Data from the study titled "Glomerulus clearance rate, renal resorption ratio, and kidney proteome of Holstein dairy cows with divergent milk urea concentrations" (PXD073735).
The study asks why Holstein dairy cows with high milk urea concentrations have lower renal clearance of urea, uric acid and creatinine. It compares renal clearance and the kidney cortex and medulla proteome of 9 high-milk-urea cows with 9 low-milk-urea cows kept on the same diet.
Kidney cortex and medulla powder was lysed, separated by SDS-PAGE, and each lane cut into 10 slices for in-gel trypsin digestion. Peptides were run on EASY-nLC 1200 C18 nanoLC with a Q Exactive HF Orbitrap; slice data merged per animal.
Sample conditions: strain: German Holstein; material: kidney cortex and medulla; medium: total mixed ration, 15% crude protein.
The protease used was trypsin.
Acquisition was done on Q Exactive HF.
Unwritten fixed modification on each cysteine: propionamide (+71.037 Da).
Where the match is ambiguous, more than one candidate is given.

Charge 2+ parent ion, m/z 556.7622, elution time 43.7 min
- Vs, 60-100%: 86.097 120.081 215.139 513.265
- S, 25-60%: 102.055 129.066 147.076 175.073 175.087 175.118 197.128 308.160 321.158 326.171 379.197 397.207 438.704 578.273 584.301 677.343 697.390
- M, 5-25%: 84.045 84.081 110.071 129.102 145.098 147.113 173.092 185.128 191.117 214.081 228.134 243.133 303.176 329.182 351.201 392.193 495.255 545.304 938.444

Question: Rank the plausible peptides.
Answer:
1. SSGGFVWACK (0.99)

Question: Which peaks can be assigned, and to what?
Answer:
y1 +K: 147.113
y2 +C: 321.158
y3 +A: 392.193
y4 +W: 578.273
y5 +V: 677.343
y8 +GGF: 938.444
b2 +SS: 175.073
y1-H2O: 129.102
b3-H2O: 214.081
a2: 147.076
imm(K-NH3): 84.081
imm(F): 120.081

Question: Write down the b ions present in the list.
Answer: b2.

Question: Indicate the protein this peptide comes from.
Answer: Isocitrate dehydrogenase [NADP], mitochondrial (IDH2, Q04467), residues 300 to 309.

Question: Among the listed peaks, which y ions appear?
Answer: y1, y2, y3, y4, y5 and y8.